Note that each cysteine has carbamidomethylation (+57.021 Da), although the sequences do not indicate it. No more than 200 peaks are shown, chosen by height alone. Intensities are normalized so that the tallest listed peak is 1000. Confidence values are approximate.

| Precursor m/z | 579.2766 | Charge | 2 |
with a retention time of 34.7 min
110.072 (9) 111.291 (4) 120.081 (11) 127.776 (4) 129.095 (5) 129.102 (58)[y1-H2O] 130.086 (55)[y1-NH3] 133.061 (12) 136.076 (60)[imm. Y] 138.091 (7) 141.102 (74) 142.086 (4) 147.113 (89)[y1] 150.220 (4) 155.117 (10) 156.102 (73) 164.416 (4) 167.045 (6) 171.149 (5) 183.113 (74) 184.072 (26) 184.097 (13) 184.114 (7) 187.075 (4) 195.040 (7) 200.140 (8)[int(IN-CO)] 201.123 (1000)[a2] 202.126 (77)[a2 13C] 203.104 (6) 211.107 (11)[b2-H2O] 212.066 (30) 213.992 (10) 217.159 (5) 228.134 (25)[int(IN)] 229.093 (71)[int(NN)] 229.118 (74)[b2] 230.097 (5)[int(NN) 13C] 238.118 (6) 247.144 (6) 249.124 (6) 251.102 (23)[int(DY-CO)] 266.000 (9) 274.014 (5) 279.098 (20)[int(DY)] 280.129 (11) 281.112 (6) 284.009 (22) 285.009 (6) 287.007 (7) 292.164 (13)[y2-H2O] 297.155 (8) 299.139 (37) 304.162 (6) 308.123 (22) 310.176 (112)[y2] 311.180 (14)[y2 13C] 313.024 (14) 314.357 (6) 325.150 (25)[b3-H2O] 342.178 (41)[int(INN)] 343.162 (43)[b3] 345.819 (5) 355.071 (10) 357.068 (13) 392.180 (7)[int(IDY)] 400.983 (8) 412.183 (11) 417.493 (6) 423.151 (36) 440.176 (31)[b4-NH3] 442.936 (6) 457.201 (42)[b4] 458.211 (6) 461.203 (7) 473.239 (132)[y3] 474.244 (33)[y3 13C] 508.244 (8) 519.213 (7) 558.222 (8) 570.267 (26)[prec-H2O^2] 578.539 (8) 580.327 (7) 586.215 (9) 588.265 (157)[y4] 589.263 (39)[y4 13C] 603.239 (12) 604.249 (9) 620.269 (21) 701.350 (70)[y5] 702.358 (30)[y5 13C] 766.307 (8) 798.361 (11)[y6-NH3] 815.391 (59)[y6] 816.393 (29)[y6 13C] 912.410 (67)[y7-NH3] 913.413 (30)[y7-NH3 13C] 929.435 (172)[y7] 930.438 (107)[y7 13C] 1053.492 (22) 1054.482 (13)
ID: DINNIDYYK
Confidence: confident
Not ruled out: -
PTMs: none; Molecular formula: C52H76N12O18; Calculated monoisotopic mass: 1156.5401 Da; Share of listed intensity explained: 78%; Bonds covered: 7 of 8; Organism: Homo sapiens; Measured neutral mass: 1156.539 Da; Stretches of unproven order: D1-I2

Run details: Sample origin: Homo sapiens. enzyme=trypsin. Spectra were acquired by HCD fragmentation.